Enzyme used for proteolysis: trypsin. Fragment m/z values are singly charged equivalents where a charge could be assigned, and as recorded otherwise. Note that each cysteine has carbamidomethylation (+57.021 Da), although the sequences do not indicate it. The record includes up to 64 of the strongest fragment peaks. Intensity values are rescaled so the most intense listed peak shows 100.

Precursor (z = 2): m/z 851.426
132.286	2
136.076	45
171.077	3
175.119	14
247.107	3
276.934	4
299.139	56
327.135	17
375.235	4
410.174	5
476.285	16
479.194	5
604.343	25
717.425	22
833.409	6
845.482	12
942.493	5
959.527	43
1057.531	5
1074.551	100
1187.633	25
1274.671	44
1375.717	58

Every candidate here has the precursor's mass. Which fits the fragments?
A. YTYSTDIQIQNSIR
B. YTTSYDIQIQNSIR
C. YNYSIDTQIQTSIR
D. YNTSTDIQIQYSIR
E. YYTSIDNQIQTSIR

(E)
Ion types: b and y; matched: 4 for A, 2 for B, 6 for C, 2 for D and 12 for E.

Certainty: confident, 99%
Fragment assignments: 1074.55 -> y9, 1375.72 -> y12, 299.14 -> a2, 136.08 -> immonium Y, 1274.67 -> y11, 959.53 -> y8, 604.34 -> y5, 1187.63 -> y10, 717.43 -> y6, 327.14 -> b2, 476.29 -> y4, 175.12 -> y1, 845.48 -> y7, 410.17 -> b3-H2O, 1057.53 -> y9-NH3, 942.49 -> y8-NH3, 375.24 -> y3